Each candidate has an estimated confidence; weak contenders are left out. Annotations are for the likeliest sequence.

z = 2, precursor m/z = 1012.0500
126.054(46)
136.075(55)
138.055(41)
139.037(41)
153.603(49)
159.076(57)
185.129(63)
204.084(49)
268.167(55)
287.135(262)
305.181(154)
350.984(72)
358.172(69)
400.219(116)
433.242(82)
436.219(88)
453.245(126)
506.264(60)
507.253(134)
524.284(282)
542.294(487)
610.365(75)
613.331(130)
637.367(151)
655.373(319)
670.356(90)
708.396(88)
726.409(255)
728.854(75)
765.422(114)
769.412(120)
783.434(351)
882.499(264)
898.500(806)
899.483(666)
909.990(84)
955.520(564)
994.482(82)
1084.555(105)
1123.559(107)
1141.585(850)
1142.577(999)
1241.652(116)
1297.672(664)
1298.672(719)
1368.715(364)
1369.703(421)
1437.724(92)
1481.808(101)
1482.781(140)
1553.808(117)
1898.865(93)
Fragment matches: {"305.181": "y3", "433.242": "y4", "898.500": "y9", "955.520": "y10", "1084.555": "y11", "1141.585": "y12", "1297.672": "y14", "1368.715": "y15", "1481.808": "y16", "159.076": "b2", "287.135": "b3", "400.219": "b4", "542.294": "b6", "655.373": "b7", "726.409": "b8", "783.434": "b9", "882.499": "b10", "1123.559": "y12-H2O", "453.245": "b5-H2O", "524.284": "b6-H2O", "637.367": "b7-H2O", "708.396": "b8-H2O", "765.422": "b9-H2O", "185.129": "int. IA", "1298.672": "y14 13C"}
ID: SAQIAALAGVGEGPPGTLQGTK (firm, 99%)
Modifications: none
Monoisotopic mass: 2022.0746 Da
Share of listed intensity explained: 65%
Cleavages seen: 13 of 21
Residues whose order the peaks leave open: S1-A2, P14-L18, G20-K22

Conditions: Species of origin: Homo sapiens. Peptide fragmentation: HCD.